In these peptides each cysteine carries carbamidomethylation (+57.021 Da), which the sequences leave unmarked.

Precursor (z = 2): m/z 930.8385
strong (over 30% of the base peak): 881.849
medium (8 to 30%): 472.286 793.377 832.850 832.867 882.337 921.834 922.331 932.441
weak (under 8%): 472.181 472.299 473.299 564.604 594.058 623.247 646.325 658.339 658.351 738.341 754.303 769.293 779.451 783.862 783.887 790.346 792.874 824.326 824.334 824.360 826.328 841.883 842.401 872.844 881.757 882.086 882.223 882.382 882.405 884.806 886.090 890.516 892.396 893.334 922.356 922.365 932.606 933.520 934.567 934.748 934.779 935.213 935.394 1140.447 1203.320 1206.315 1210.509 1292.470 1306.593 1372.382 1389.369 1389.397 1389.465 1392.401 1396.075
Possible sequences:
- RGS[+79.9663]LEMS[+79.9663]S[+79.9663]DGEPLSR - 55%
- none of these - 45%
Observed mass: 1859.662 Da
Ions assigned: 472.286 = y4+, 623.247 = b5+, 658.351 = y6+, 754.303 = b6+, 842.401 = y8-H3PO4+, 881.849 = parent-H3PO4++, 921.834 = parent-H2O++, 922.331 = parent-NH3++, 922.365 = y8-H2O+, 1140.447 = y10-H3PO4+, 1203.320 = b9+, 1372.382 = b11-NH3+, 1389.397 = b11+

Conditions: Taxon: Homo sapiens. Sample details: strain: HEK293T; material: cell lysate; extract: TiO2 phosphopeptide enrichment; genotype: GFP only (control). The digesting enzyme was trypsin.